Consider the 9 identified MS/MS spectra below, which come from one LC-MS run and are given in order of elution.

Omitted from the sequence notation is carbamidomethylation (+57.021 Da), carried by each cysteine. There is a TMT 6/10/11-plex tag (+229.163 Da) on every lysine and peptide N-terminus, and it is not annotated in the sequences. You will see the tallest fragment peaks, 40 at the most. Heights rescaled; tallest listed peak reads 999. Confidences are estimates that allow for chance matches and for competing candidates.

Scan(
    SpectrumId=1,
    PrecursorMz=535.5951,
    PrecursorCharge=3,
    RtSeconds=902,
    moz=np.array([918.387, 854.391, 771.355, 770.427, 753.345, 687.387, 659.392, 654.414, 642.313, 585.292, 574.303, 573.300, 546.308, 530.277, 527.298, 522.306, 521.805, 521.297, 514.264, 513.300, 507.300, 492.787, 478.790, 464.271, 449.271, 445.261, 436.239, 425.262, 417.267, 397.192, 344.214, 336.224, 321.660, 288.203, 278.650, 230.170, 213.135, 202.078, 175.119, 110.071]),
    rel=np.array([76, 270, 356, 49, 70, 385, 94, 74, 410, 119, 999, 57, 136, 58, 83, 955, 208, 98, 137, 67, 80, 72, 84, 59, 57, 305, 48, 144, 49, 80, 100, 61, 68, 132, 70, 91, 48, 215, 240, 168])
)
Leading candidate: NTEIM(+15.99)EGCHLR
Confidence: 99%
Bond coverage: 10 of 10
Peaks accounted for:
immonium H	110.071
y1	175.119
y3 2+	213.135
tag ion	230.170
y2	288.203
y5 2+	321.660
b1	344.214
a2	417.267
y3	425.262
b2	445.261
precursor-CH4SO 3+	514.264
a3	546.308
b3	574.303
y4	585.292
y5	642.313
a4	659.392
b4	687.387
y6-H2O	753.345
b5-CH4SO	770.427
y6	771.355
y7-CH4SO	854.391
y7	918.387

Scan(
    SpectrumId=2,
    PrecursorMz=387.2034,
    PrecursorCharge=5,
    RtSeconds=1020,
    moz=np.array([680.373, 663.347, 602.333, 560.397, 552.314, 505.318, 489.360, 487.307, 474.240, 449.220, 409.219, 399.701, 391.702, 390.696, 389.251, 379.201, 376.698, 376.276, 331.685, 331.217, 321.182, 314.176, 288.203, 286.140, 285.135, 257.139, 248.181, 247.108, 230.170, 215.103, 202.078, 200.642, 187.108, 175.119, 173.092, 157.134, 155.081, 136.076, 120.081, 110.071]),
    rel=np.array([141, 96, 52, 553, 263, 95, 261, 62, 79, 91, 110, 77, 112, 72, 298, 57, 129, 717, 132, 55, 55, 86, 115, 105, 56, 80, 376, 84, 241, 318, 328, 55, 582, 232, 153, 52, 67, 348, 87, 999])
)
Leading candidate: AENSTHVFHQYTLR
Confidence: 90%
Bond coverage: 6 of 13
Peaks accounted for:
immonium H	110.071
immonium F	120.081
immonium Y	136.076
y1	175.119
tag ion	230.170
y2	288.203
y5-H2O 2+	331.685
y3	389.251
y6 2+	409.219
y7-NH3 2+	474.240
y4	552.314
y5-NH3	663.347
y5	680.373

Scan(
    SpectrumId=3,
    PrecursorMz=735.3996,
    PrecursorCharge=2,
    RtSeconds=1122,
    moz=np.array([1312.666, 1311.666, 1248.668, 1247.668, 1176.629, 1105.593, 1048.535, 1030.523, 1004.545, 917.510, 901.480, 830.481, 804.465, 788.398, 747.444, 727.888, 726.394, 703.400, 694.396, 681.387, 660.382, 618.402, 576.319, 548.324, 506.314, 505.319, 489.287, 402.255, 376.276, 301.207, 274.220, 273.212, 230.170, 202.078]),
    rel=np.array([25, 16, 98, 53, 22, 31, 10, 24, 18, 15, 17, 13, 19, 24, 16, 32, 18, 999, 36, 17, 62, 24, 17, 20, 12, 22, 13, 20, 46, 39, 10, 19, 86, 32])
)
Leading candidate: ATSSM(+15.99)ELEK
Confidence: 90%
Bond coverage: 8 of 8
Peaks accounted for:
tag ion	230.170
a1	273.212
b1	301.207
y1	376.276
b2	402.255
b3	489.287
y2	505.319
a4	548.324
b4	576.319
y3	618.402
precursor-CH4SO 2+	703.400
precursor-H2O 2+	726.394
y4	747.444
b6-CH4SO	788.398
y5-CH4SO	830.481
b7-CH4SO	901.480
y6-CH4SO	917.510
y7-CH4SO	1004.545
b8-CH4SO	1030.523
y8-CH4SO	1105.593

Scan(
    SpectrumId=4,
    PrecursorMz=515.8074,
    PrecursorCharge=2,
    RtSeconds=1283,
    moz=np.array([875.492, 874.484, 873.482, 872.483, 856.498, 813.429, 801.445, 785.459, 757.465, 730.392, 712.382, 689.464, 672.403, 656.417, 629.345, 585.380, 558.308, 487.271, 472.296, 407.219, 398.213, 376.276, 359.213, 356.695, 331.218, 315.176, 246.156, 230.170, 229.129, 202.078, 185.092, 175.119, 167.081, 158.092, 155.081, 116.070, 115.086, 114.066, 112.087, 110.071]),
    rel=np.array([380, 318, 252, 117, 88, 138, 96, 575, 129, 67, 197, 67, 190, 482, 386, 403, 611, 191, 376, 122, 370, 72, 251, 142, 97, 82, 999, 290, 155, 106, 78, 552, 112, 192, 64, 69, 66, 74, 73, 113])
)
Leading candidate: ELIAEAR
Confidence: 98%
Bond coverage: 6 of 6
Peaks accounted for:
immonium R-NH3	112.087
y1-NH3	158.092
y1	175.119
y2-NH3	229.129
tag ion	230.170
y2	246.156
a1	331.218
b1	359.213
b2	472.296
b3	585.380
b4	656.417
y6	672.403
a5	757.465
b5	785.459
b6	856.498

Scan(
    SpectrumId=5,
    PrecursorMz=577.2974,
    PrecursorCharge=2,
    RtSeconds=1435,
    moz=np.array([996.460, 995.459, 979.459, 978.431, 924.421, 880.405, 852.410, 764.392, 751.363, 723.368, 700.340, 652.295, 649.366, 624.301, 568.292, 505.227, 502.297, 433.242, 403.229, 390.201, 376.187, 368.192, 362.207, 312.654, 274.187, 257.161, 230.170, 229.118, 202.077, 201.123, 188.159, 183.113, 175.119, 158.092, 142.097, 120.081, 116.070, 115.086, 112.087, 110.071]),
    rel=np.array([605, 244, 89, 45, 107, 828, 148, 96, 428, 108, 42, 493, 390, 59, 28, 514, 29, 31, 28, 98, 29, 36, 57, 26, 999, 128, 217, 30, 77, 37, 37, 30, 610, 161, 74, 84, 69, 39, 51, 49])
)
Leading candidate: CDFVEVR
Confidence: 99%
Bond coverage: 6 of 6
Peaks accounted for:
immonium R-NH3	112.087
immonium F	120.081
y1-NH3	158.092
y1	175.119
int(VE-CO)	201.123
int(VE)	229.118
tag ion	230.170
y2-NH3	257.161
y2	274.187
a1	362.207
int(FVE)	376.187
b1	390.201
y3	403.229
y4	502.297
b2	505.227
precursor-H2O 2+	568.292
a3	624.301
y5	649.366
b3	652.295
a4	723.368
b4	751.363
y6	764.392
a5	852.410
b5	880.405

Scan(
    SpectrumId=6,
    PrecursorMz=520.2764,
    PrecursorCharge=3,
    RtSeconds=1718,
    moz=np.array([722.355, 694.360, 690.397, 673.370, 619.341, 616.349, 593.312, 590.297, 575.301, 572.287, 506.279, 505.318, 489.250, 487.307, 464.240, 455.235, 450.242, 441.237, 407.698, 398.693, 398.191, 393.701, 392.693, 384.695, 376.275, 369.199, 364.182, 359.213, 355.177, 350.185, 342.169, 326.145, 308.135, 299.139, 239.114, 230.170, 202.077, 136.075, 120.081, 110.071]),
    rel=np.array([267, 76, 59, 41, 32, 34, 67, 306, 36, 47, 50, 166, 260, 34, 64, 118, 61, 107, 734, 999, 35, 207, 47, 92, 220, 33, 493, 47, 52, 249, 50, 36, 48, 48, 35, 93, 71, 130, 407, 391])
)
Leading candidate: EFSEFGQEK
Confidence: 99%
Bond coverage: 7 of 8
Peaks accounted for:
immonium F	120.081
tag ion	230.170
b1	359.213
y1	376.275
y2-H2O	487.307
y2	505.318
b2	506.279
b3-H2O	575.301
b3	593.312
y3-NH3	616.349
y4-NH3	673.370
y4	690.397
a4	694.360
b4	722.355

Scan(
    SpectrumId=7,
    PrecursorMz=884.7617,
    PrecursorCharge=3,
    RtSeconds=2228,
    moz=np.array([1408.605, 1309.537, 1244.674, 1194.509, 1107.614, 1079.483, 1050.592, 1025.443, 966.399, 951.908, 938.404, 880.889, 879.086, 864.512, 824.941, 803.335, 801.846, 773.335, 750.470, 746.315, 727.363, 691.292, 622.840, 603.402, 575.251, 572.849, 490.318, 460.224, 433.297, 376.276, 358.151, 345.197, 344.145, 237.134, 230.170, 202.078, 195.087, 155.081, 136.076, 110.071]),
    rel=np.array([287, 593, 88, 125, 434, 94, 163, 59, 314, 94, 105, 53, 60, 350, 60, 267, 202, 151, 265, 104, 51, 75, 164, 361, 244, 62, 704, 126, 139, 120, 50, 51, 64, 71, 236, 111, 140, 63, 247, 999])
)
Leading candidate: DDDGNGYIDDVHGWNFIGGK
Confidence: 99%
Bond coverage: 18 of 19
Peaks accounted for:
immonium H	110.071
immonium Y	136.076
int(HG)	195.087
tag ion	230.170
int(VH)	237.134
int(IDD)	344.145
b1	345.197
int(GWN)	358.151
y1	376.276
y2	433.297
b2	460.224
y3	490.318
b3	575.251
y4	603.402
y9 2+	622.840
b5	746.315
y5	750.470
b12 2+	773.335
b13 2+	801.846
b6	803.335
y6	864.512
precursor-NH3 3+	879.086
a7	938.404
b15 2+	951.908
b7	966.399
b16 2+	1025.443
y7	1050.592
b8	1079.483
y8	1107.614
b9	1194.509
y9	1244.674
b10	1309.537
b11	1408.605

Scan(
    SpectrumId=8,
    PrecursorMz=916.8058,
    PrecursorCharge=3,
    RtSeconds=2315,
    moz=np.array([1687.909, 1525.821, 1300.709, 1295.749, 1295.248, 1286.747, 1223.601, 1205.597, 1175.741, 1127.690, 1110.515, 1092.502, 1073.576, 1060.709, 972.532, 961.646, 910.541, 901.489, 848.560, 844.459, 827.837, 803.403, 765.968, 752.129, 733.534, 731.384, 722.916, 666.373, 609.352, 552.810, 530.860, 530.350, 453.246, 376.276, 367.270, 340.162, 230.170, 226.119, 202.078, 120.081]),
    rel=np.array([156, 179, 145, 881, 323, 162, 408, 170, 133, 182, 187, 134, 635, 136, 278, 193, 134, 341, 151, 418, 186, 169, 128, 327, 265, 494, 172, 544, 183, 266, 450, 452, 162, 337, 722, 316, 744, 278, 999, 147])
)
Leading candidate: TIEM(+15.99)SDTSLPQNITAGLPAAMVSR
Confidence: 90%
Bond coverage: 8 of 23
Peaks accounted for:
tag ion	230.170
int(PQN)	340.162
int(LPQN)	453.246
y7	731.384
y8	844.459
y9	901.489
y10	972.532
y11	1073.576
b8-H2O	1092.502
b8	1110.515
b9-H2O	1205.597
b9	1223.601
y13	1300.709
y15	1525.821

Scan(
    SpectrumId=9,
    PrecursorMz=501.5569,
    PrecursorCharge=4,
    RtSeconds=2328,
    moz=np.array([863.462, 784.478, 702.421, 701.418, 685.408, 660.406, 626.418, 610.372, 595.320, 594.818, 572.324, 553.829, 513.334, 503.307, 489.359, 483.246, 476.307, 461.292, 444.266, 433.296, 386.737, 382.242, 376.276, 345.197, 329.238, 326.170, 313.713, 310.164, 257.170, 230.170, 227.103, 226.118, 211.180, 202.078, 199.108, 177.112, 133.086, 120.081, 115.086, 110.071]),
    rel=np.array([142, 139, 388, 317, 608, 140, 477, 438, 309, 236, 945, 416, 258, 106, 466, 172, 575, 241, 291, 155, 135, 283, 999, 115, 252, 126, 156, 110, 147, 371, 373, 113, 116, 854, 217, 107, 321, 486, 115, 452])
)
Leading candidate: DVQLVITLEHHIK
Confidence: 99%
Bond coverage: 11 of 12
Peaks accounted for:
immonium H	110.071
tag ion	230.170
y3 2+	313.713
b1	345.197
y1	376.276
y4 2+	382.242
b2	444.266
y2	489.359
y6 2+	503.307
y7 2+	553.829
b3	572.324
y8 2+	610.372
y3	626.418
b4	685.408
b5	784.478

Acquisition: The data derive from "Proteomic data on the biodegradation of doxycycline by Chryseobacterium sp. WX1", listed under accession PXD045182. Sample from Chryseobacterium sp. P567. Sample conditions: strain: WX1; material: cells; time: 24 h; medium: doxycycline degradation medium. Cleavage enzyme: trypsin. Spectra were acquired by HCD fragmentation; the instrument was Orbitrap Exploris 480.